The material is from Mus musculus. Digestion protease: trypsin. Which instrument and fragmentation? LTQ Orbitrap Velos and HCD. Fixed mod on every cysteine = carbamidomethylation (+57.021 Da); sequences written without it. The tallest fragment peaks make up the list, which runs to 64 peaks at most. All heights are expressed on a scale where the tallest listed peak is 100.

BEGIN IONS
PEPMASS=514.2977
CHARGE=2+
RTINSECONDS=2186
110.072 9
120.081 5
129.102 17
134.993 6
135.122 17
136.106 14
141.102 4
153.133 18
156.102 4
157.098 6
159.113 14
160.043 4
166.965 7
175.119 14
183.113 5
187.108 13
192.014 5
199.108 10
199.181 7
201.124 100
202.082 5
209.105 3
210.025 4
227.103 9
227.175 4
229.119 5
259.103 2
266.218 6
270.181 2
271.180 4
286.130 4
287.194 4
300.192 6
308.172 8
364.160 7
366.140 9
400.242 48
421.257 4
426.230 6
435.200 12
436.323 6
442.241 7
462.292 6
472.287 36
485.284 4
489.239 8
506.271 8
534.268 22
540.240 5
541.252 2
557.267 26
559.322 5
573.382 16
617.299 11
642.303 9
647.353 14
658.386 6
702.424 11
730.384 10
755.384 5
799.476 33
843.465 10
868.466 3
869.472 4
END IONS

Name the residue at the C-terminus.
Lysine (K).

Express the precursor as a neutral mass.
The neutral mass is 1026.581 Da, from (m/z − 1.00728) × 2.

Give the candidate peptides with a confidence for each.
* DLPEHAVLK(+6): high

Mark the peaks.
201.124 a2; 400.242 y7++; 799.476 y7; 534.268 internal-PEHAV; 153.133 y1; 135.122 y1-H2O; 573.382 y5; 647.353 internal-PEHAVL; 136.106 y1-NH3; 435.200 internal-PEHA; 702.424 y6; 110.072 H immonium; 308.172 internal-HAV; 364.160 internal-PEH; 266.218 y2; 436.323 y4; 229.119 b2; 287.194 y5++; 421.257 internal-HAVL

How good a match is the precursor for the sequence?
The calculated m/z equals 514.2975; accordingly, the error equals +0.3 ppm.

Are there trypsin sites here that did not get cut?
No missed cleavages.

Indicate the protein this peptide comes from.
Heterogeneous nuclear ribonucleoprotein U (Hnrnpu, Q8VEK3), residues 603 to 611.